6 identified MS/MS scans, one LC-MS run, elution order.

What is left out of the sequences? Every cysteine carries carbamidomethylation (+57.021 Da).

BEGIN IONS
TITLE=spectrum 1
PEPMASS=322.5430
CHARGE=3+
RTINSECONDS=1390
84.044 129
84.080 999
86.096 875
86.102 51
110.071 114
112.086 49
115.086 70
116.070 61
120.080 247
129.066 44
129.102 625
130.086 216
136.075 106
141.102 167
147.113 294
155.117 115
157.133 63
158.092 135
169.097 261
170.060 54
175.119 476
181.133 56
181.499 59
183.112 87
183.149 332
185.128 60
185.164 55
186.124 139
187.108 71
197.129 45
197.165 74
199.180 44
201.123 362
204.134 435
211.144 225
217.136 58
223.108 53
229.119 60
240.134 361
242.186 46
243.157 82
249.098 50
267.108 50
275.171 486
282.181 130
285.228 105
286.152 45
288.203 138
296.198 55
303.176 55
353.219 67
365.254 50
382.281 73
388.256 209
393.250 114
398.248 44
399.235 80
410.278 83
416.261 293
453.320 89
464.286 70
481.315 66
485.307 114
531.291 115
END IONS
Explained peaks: immonium K-NH3 at 84.08, immonium L/I at 86.10, y(1)-H2O at 129.10, y(3) at 275.17, y(2) at 204.13, int. PAA at 240.13, y(1) at 147.11, y(1)-NH3 at 130.09, y(4) at 388.26, y(2)-H2O at 186.12, int. LPA at 282.18, b(4)-NH3 at 393.25, y(5) at 485.31, a(5) at 453.32, b(4) at 410.28, y(5)²⁺ at 243.16, a(4) at 382.28, y(2)-NH3 at 187.11, b(5)-NH3 at 464.29, int. LPAA at 353.22, b(5) at 481.32, b(2) at 242.19, b(4)-NH3²⁺ at 197.13
Candidate: KLPAAPLAGK
Confidence: 0.99
Intensity explained: 55%; Precursor neutral mass: 964.607 Da

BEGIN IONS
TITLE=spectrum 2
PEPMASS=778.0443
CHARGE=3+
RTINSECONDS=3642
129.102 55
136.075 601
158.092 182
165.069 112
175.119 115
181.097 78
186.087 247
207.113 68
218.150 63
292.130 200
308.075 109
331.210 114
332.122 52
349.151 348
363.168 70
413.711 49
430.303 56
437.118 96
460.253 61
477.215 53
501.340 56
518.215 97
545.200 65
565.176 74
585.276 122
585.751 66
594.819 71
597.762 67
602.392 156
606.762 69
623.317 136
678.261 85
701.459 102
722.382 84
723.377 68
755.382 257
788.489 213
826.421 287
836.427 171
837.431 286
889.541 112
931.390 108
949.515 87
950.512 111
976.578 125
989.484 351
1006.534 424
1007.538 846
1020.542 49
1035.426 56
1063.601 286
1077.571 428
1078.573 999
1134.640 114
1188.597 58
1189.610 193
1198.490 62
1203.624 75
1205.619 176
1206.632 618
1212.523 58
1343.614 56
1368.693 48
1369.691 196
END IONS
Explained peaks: immonium Y at 136.08, y(11) at 1063.60, y(8) at 788.49, y(6) at 602.39, y(10) at 976.58, y(12) at 1134.64, y(9) at 889.54, b(2) at 308.08, y(7) at 701.46, b(8)²⁺ at 518.22, b(3) at 437.12, b(5) at 678.26, b(4) at 565.18, y(2) at 218.15, b(9) at 1198.49, y(4) at 430.30, y(5) at 501.34, b(8) at 1035.43, y(1)-H2O at 129.10
Candidate: M[+15.9949]CEQLNKDYASSTSVTAVLAK
Confidence: 0.99
Intensity explained: 23%; Precursor neutral mass: 2331.111 Da
Probably mixed in: NAYQAGLNVYEGVR, 2+, precursor 777.39. Ions: y(1) at 175.12, b(2) at 186.09, y(3) at 331.21, b(3) at 349.15, y(4) at 460.25, y(5) at 623.32, y(6) at 722.38, y(7) at 836.43, y(8) at 949.52, y(9) at 1006.53, y(10) at 1077.57, y(12) at 1368.69

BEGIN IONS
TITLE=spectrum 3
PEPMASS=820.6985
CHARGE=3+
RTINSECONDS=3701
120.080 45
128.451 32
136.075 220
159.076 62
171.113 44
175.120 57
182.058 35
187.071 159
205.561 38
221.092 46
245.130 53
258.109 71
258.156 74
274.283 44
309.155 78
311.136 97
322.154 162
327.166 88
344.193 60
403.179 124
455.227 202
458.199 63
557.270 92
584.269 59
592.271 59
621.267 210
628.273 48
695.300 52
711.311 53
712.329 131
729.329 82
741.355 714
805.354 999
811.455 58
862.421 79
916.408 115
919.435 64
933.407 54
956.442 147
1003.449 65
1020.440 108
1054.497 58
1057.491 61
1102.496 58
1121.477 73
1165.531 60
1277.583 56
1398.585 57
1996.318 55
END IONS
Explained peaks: y(7) at 805.35, y(7)-CH4SO at 741.36, immonium Y at 136.08, y(5) at 621.27, int. PTQQ at 455.23, y(2) at 322.15, b(2) at 187.07, b(9) at 956.44, b(7) at 712.33, y(7)²⁺ at 403.18, y(9) at 1020.44, y(5)²⁺ at 311.14, y(5)-CH4SO at 557.27, int. PTQ at 327.17, int. PFYGYT at 729.33, int. PTQ-H2O at 309.16, y(2)-CH4SO at 258.16, y(10) at 1121.48, b(3) at 258.11, y(8)-H2O²⁺ at 458.20, a(2) at 159.08, y(10)-CH4SO at 1057.49, b(6) at 584.27, b(10)-NH3 at 1102.50, y(1) at 175.12, y(12)-CH4SO at 1277.58, y(8) at 933.41, int. PF at 245.13, b(7)-NH3 at 695.30, int. PFYGY at 628.27, int. YG at 221.09, immonium F at 120.08
Candidate: DAAPTQQPFYGYTSQPSPSDM[+15.9949]R
Confidence: 0.99
Intensity explained: 82%; Precursor neutral mass: 2459.074 Da

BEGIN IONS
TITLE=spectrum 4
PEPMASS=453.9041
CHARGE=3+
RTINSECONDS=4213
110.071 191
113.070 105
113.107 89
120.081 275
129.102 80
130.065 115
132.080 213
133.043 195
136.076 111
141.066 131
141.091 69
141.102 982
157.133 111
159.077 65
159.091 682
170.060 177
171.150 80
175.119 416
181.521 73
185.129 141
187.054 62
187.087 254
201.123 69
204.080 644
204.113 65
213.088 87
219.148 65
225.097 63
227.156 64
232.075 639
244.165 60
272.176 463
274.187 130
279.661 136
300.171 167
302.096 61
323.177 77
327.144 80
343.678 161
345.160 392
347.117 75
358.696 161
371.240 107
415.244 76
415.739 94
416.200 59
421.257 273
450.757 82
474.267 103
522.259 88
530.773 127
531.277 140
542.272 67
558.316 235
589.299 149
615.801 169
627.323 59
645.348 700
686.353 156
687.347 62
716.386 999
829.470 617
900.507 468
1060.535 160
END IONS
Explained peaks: y(6) at 716.39, y(5) at 645.35, immonium W at 159.09, int. CA-CO at 204.08, int. CA at 232.08, y(7) at 829.47, y(8) at 900.51, a(2) at 272.18, y(1) at 175.12, int. CAL at 345.16, immonium F at 120.08, y(3) at 421.26, y(4) at 558.32, immonium C(cam) at 133.04, immonium H at 110.07, b(2) at 300.17, y(6)²⁺ at 358.70, y(9) at 1060.54, int. AL at 185.13, y(9)²⁺ isotope at 531.28, y(4)²⁺ at 279.66, int. AS-H2O at 141.07, y(2) at 274.19, y(9)²⁺ at 530.77, int. AL-CO at 157.13, y(9)-NH3²⁺ at 522.26, y(8)²⁺ at 450.76, y(5)²⁺ at 323.18, int. WC at 347.12, int. AS at 159.08, int. SH at 225.10, int. CALA at 416.20
Candidate: LWCALASHFVR
Confidence: 0.98
Intensity explained: 69%; Precursor neutral mass: 1358.690 Da

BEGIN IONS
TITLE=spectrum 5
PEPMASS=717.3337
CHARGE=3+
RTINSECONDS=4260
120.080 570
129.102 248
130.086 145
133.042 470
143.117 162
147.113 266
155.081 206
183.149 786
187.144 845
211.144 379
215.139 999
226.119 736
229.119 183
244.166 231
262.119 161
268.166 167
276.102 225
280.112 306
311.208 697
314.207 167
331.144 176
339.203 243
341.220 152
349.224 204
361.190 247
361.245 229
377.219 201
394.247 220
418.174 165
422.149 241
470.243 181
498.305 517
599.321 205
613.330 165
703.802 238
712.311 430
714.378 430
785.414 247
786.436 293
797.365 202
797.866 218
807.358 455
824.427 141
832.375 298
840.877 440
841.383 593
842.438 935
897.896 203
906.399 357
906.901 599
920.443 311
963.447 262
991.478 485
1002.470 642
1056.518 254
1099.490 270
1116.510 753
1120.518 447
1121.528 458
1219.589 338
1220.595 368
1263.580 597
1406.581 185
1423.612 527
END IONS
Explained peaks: y(8) at 842.44, int. PL-CO at 183.15, y(10) at 1116.51, b(3) at 226.12, a(4) at 311.21, y(9) at 1002.47, y(16)²⁺ isotope at 906.90, y(11) at 1263.58, y(15)²⁺ isotope at 841.38, immonium F at 120.08, y(12) at 1423.61, y(4) at 498.31, immonium C(cam) at 133.04, y(15)²⁺ at 840.88, y(12)²⁺ at 712.31, y(6) at 714.38, int. PL at 211.14, y(16)²⁺ at 906.40, y(10)-NH3 at 1099.49, y(1) at 147.11, y(1)-H2O at 129.10, y(7) at 785.41, b(4) at 339.20, int. CFN at 422.15, y(12)-NH3²⁺ at 703.80, y(3) at 361.25, int. MSG at 276.10, y(14)²⁺ isotope at 797.87, int. GP at 155.08, int. PLMSGI at 599.32, y(14)²⁺ at 797.37, y(12)-NH3 at 1406.58, b(5) at 470.24, int. GIC at 331.14, int. GPL at 268.17, y(5) at 613.33, int. SGIC at 418.17, int. FN at 262.12, y(1)-NH3 at 130.09, y(8)-H2O at 824.43
Candidate: AGPLMSGICFNCGATDHTLK
Confidence: 0.99
Intensity explained: 65%; Precursor neutral mass: 2148.979 Da
Probably mixed in: TLVEALDTM[+15.9949]EAPK, 2+, precursor 717.36. Ions: b(2) at 215.14, y(2) at 244.17, b(3) at 314.21, y(7) at 807.36, y(8) at 920.44, y(9) at 991.48, y(10) at 1120.52, y(11) at 1219.59

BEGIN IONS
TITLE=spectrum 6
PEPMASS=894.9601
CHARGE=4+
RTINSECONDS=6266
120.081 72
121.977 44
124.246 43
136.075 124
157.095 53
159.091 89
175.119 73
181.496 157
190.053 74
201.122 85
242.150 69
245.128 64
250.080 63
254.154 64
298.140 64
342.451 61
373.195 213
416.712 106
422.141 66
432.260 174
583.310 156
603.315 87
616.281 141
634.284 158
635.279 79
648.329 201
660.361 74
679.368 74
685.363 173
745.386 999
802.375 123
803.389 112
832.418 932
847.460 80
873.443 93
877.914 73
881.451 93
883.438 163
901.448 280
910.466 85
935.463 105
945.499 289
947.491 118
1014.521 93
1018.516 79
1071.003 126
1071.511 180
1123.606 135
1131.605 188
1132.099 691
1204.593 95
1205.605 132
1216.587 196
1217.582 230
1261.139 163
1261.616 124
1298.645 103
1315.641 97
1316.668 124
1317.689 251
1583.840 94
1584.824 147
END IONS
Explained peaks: y(7) at 745.39, y(8) at 832.42, y(9) at 945.50, b(10) at 901.45, b(13) isotope at 1217.58, y(7)²⁺ at 373.20, y(6) at 648.33, b(13) at 1216.59, y(23)²⁺ at 1131.61, y(4) at 432.26, b(10)-H2O at 883.44, b(7) at 634.28, int. PAVLSD at 583.31, b(7)-H2O at 616.28, immonium Y at 136.08, b(28)²⁺ at 1316.67, b(9) at 802.38, y(8)²⁺ at 416.71, b(14) at 1315.64, y(17) at 1583.84, b(11) at 1014.52, a(10) at 873.44, int. LS at 201.12, y(1) at 175.12, immonium F at 120.08, y(2)-NH3 at 245.13
Candidate: YTAGPGSPAVLSDVPFLSPHPAATAGGLLSPSEGLSR
Confidence: 0.90
Intensity explained: 56%; Precursor neutral mass: 3575.811 Da

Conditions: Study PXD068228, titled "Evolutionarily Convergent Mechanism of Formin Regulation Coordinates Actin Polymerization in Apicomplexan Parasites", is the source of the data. The specimen is from Toxoplasma gondii ME49. Proteins were digested with trypsin. Measured on Orbitrap Eclipse.